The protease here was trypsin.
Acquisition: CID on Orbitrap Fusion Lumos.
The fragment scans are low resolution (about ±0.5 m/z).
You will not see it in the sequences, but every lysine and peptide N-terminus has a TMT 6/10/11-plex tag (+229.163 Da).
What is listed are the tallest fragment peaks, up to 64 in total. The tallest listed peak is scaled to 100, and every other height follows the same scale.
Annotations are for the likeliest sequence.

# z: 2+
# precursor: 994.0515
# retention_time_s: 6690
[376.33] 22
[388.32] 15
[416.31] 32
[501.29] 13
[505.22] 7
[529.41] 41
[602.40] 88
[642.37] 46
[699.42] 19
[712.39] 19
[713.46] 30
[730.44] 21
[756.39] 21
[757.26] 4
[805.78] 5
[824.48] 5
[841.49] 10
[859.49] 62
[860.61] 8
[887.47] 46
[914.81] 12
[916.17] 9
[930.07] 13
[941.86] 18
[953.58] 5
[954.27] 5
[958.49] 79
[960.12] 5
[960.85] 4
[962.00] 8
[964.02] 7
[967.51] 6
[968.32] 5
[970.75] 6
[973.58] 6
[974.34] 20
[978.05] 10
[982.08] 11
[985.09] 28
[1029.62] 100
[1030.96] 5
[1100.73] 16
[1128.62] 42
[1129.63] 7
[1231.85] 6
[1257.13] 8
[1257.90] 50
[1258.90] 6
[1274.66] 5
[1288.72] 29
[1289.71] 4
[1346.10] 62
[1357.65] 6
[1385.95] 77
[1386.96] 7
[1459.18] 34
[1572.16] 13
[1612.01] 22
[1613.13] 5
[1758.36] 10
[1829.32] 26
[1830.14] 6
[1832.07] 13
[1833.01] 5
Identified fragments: 376.33 is y1 | 505.22 is y2 | 602.40 is y3 | 730.44 is y4 | 859.49 is y5 | 1029.62 is y7 | 1100.73 is y8 | 1231.85 is y9 | 1288.72 is y10 | 1346.10 is y11 | 1459.18 is y12 | 1572.16 is y13 | 416.31 is b2 | 529.41 is b3 | 642.37 is b4 | 699.42 is b5 | 756.39 is b6 | 887.47 is b7 | 1128.62 is b10 | 1257.90 is b11 | 1385.95 is b12 | 1612.01 is b14 | 712.39 is y4-H2O | 713.46 is y4-NH3 | 841.49 is y5-H2O | 388.32 is a2 | 501.29 is a3 | 1357.65 is a12 | 958.49 is y6 or b8 | 985.09 is parent-H2O++ | 757.26 is b6 iso1 | 860.61 is y5 iso1 | 1129.63 is b10 iso1 | 1258.90 is b11 iso1 | 1289.71 is y10 iso1 | 1386.96 is b12 iso1 | 1613.13 is b14 iso1
First choice: GEILGGMAAVEQPEK
Assignment confidence: almost certain, 99%
Residues whose order the peaks leave open: G1-E2, A9-V10